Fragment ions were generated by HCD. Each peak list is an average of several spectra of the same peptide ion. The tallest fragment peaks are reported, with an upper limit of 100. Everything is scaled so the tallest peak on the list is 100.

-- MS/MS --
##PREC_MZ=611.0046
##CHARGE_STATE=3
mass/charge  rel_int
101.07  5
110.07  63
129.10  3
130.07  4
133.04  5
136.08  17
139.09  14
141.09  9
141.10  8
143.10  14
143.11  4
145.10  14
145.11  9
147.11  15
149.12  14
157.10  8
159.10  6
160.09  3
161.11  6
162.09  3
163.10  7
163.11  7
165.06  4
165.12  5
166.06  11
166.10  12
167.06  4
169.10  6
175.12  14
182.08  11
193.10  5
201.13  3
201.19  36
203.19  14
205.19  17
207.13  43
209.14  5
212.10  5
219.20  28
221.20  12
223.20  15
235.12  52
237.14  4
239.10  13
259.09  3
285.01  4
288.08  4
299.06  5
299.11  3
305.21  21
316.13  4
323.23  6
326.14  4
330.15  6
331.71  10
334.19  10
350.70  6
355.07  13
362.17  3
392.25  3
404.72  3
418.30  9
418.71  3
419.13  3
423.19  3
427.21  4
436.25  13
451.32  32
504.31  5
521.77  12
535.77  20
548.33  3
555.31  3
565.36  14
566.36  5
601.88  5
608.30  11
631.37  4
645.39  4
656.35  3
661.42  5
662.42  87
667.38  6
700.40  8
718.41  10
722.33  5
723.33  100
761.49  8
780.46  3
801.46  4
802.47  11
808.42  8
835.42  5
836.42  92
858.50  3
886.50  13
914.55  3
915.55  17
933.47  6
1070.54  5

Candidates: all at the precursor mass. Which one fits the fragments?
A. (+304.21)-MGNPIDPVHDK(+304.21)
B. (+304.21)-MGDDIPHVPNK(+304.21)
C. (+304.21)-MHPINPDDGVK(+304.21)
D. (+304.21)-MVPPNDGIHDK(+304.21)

B, which is (+304.21)-MGDDIPHVPNK(+304.21).

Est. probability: 99%
Peak annotations: 110.07 immonium H, 288.08 int(GDD), 305.21 whole tag, 331.71 y3^2+, 334.19 int(PHV), 436.25 b1, 451.32 y1, 535.77 b7^2+, 548.33 y2-NH3, 565.36 y2, 566.36 y2 iso1, 608.30 b3, 645.39 y3-NH3, 662.42 y3, 723.33 b4, 761.49 y4, 808.42 a5, 836.42 b5, 933.47 b6